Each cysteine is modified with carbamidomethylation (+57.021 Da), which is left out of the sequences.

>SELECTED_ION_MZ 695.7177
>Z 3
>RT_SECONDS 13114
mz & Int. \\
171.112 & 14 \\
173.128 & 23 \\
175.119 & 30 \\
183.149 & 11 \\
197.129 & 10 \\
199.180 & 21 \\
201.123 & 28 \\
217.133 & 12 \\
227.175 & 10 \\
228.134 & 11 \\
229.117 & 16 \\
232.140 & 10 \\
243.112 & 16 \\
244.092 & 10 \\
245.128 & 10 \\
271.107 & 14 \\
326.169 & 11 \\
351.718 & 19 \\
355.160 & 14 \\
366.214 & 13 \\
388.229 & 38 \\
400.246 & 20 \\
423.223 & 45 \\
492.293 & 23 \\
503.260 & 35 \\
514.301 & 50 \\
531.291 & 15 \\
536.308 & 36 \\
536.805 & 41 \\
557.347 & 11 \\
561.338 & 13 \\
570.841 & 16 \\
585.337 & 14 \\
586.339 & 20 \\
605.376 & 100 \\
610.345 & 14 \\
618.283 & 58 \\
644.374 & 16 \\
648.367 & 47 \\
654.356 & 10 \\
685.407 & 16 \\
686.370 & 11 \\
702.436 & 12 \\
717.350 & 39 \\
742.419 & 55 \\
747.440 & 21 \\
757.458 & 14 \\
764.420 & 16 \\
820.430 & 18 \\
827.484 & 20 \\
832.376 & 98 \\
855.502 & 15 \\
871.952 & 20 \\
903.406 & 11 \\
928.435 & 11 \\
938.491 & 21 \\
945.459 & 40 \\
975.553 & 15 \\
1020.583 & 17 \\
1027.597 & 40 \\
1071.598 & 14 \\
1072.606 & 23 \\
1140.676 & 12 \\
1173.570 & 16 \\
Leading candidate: GLHALLPPIDILDVDN[+0.9840]GVGR
Estimated probability: 0.99
Modified residues: deamidation on N16 | Formula: C93H153N25O29 | Calculated mass: 2084.1266 Da | Error: +2.2 ppm | Bonds covered: 15 of 19 | Order taken from the database: G1-L2, H3-L5, G17-V18
Peak annotations: 175.12 is y1, 232.14 is y2, 388.23 is y4, 503.26 is y5, 618.28 is y6, 717.35 is y7, 832.38 is y8, 945.46 is y9, 1173.57 is y11, 171.11 is b2, 492.29 is b5, 605.38 is b6, 702.44 is b7, 351.72 is b7^2, 400.25 is b8^2, 1027.60 is b10, 514.30 is b10^2, 1140.68 is b11, 570.84 is b11^2, 928.44 is y9-NH3, 199.18 is int. LL-CO, 201.12 is int. ID-CO, 227.18 is int. LL, 229.12 is int. ID, 326.17 is int. PID, 423.22 is int. PPID, 536.31 is int. PPIDI

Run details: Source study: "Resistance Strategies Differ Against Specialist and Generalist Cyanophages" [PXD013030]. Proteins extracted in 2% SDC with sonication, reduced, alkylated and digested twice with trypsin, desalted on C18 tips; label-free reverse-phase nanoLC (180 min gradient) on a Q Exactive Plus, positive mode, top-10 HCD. Sample conditions: organism: Synechococcus; treatment: uninfected. Enzymatic digestion was performed using trypsin. The fragments were produced by HCD.